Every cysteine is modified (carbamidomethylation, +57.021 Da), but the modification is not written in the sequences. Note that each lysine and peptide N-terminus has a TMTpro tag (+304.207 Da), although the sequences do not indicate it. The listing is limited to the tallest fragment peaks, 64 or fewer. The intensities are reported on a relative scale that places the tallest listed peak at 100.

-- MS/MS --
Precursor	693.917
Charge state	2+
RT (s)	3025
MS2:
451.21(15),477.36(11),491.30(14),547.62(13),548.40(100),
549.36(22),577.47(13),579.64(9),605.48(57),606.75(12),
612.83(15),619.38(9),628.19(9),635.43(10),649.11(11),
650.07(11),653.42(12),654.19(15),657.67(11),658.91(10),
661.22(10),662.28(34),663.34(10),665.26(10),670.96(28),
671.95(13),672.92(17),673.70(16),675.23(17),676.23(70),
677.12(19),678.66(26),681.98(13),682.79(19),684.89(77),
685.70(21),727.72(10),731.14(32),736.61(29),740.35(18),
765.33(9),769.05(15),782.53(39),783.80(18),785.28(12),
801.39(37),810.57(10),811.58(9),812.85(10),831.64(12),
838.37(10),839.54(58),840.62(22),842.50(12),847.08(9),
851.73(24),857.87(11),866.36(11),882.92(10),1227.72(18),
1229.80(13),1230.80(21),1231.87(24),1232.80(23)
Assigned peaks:
477.36  b(2)
491.30  y(6)++
548.40  y(2)
549.36  y(2) isotope
577.47  a(3)
605.48  b(3)
684.89  parent-H2O++
782.53  y(4)
839.54  b(5)
840.62  b(5) isotope
Assignment: TAQPHPK
Chance of being right: 98%
Mods: only the fixed ones
Elemental formula: C50[13C]14H105N13[15N]4O16
Explained intensity: 32%
Backbone bonds with an ion: 4 of 6
Measured neutral mass: 1385.819 Da
Order not shown by the fragments: P4-H5, P6-K7

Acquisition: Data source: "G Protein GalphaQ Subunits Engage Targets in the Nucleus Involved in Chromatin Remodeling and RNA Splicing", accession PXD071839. Taxonomy: Homo sapiens. Sample conditions: strain: HEK293A; material: cells; extract: streptavidin pulldown of biotinylated proteins; multiplexed conditions: Galphaq(Q209L)-TurboID, Galphaq(wild type)-TurboID, TurboID-CaaX control. Protease: trypsin. Instrument: Orbitrap Fusion; fragmentation: CID. The fragment scans are low resolution (about ±0.5 m/z).